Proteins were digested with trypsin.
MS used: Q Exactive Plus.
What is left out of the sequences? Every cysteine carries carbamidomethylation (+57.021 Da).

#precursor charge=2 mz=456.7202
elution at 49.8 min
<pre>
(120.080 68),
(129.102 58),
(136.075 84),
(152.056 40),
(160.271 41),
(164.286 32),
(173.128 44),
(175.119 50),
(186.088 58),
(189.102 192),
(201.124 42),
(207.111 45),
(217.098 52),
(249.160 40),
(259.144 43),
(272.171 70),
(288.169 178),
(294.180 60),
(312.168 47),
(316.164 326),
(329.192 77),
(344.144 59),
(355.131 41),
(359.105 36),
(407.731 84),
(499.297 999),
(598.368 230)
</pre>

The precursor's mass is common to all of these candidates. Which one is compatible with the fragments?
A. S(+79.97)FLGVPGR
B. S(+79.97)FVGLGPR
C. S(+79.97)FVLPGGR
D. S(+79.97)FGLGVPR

B = S(+79.97)FVGLGPR. Match counts for b and y ions: 3 for A, 5 for B, 3 for C and 3 for D.

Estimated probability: 99%
Assigned peaks:
499.297: y5
316.164: b3-H3PO4
598.368: y6
407.731: precursor-H3PO4++
329.192: y3
272.171: y2
120.080: F immonium
217.098: b2-H3PO4
175.119: y1
312.168: y3-NH3